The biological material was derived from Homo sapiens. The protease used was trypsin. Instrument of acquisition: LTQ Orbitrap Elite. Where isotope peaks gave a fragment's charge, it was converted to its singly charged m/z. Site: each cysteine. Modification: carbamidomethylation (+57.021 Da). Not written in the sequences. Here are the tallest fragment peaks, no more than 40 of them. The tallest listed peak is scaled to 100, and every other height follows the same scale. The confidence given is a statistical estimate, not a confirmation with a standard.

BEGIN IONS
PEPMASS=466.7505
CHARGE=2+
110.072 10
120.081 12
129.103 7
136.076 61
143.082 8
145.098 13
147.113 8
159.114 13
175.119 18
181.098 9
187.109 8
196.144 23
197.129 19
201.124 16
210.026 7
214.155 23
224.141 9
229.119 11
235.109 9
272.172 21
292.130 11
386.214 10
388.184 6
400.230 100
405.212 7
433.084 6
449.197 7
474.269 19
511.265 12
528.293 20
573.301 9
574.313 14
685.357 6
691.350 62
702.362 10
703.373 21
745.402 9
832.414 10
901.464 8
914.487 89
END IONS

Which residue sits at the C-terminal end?
Arginine, i.e. R.

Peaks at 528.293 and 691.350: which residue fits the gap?
The distance between the peaks is 163.057, which fits the residue mass of tyrosine (Y), 163.063.

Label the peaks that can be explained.
175.119 (y1 +R); 400.230 (y4 +PGA); 528.293 (y5 +Q); 691.350 (y6 +Y); 405.212 (b3 +QLY); 511.265 (y5-NH3); 224.141 (b2-H2O); 388.184 (b3-NH3); 214.155 (a2); 292.130 (internal-YQ); 136.076 (imm(Y))

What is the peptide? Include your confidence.
QLYQPGAR
Probability: 0.99

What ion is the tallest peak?
That peak, m/z 400.230, is y4: the last 4 residues (PGAR), charge 1+.

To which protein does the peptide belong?
Regulator of nonsense transcripts 3B (UPF3B, Q9BZI7), residues 440 to 447.

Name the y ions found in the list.
y1, y4, y5 and y6.

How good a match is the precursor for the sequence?
Theoretical m/z = 466.7511, thus error = -1.2 ppm.